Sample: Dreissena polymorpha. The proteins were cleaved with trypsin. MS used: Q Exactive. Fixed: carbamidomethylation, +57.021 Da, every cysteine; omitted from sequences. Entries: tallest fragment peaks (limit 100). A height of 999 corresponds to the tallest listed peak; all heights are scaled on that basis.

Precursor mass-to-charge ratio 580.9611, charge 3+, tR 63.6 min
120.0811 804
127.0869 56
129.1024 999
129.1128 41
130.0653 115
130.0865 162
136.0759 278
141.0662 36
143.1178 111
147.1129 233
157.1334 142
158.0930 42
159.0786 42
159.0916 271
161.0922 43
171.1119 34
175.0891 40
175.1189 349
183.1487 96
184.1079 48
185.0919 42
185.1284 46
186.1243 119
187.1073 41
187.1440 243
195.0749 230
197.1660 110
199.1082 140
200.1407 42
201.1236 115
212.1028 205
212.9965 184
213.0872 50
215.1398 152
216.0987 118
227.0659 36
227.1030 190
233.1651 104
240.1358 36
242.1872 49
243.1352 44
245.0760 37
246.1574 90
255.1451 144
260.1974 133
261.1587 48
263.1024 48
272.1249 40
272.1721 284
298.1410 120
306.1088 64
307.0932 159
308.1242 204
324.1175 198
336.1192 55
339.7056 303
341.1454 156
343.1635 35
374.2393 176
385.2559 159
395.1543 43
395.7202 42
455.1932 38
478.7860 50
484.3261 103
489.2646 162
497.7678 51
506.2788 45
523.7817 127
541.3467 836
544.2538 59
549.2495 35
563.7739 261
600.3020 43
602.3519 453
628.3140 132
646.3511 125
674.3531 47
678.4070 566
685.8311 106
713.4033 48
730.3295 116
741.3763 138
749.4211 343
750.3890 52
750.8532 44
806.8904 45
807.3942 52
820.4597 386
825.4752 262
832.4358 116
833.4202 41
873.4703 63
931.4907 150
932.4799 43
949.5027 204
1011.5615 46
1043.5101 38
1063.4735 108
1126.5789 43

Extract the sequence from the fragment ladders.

Since the precursor at m/z 580.9611 has charge 3+, its neutral mass is 1739.861 Da.

y series (read from the C-terminus; start 19.018, water plus a proton):
y1 175.1189: +156.1011 = R
y2 272.1721: +97.0532 = P
y3 385.2559: +113.0838 = L/I
y4 484.3261: +99.0702 = V
y5 541.3467: +57.0206 = G
y6 678.4070: +137.0603 = H
y7 825.4752: +147.0682 = F
y8 1011.5615: +186.0863 = W
y9 1126.5789: +115.0174 = D
Going from the last y ion to the whole peptide (MH+): 614.29 = a gap, left open

b ions read from the N-terminal end; the starting point is a proton (1.007):
b2 242.1872: +241.1799 = maybe K + L/I; order not shown
b? 730.3295: +488.1423 = a gap, left open
b? 1063.4735: +333.1440 = maybe F + W; order not shown

Joining the ladders at b 242.1872 and y 1126.5789: 373.11 = a gap, left open

Reading, N- to C-terminus: [gap 241.1799][gap 373.11]DWFHGVLPR (unresolved stretches are given as masses). L = Leu or Ile.

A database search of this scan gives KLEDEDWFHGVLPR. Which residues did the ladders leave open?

The gap of 241.1799 is KL, calculated 241.179.
The gap of 373.11 is EDE, calculated 373.112.
The whole peptide comes to 1739.863 Da, against 1739.861 measured.

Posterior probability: 0.99
Fragment ions:
F immonium 120.0811
R immonium 129.1128
y(1)-NH3 158.0930
W immonium 159.0916
y(1) 175.1189
b(2) 242.1872
y(2)-NH3 255.1451
y(2) 272.1721
y(6) 2+ 339.7056
y(3) 385.2559
y(4) 484.3261
y(8)-NH3 2+ 497.7678
y(8) 2+ 506.2788
y(5) 541.3467
y(10) 2+ 628.3140
y(6) 678.4070
y(11) 2+ 685.8311
b(6) 730.3295
y(13) 2+ 806.8904
y(13) 2+ M+1 807.3942
y(7) 825.4752
y(8) 1011.5615
b(8) 1063.4735
y(9) 1126.5789